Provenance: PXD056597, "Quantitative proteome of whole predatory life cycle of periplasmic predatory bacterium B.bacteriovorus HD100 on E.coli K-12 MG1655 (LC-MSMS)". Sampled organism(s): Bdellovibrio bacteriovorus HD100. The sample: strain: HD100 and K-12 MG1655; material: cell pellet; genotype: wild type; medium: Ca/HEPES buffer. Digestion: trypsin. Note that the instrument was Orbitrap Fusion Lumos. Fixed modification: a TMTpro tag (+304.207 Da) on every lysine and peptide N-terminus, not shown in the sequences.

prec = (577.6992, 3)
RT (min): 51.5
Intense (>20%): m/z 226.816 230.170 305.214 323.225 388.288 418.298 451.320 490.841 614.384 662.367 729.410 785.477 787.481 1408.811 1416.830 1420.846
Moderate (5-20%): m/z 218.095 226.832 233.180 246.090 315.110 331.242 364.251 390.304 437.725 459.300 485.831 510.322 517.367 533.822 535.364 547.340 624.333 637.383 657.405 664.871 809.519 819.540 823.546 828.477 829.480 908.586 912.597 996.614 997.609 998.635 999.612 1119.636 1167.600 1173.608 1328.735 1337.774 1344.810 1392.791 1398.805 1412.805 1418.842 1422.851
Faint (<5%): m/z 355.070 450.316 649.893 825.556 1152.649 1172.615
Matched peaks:
  451.320 y1 +K
  485.831 y3++ +SK
  535.364 y4++ +V
  657.405 y6++ +ED
  418.298 b1 +I
  547.340 b2 +E
  662.367 b3 +D
  390.304 a1
  305.214 tag ion
Rank 1: IEDVSKK
Confidence: 0.90
Runners-up: none in contention
Modified residues: only the fixed ones | Formula: C59[13C]21H138N12[15N]6O22 | Calculated monoisotopic mass: 1730.0760 Da | Precursor error: -0.1 ppm | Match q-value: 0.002 | Measured neutral mass: 1730.076 Da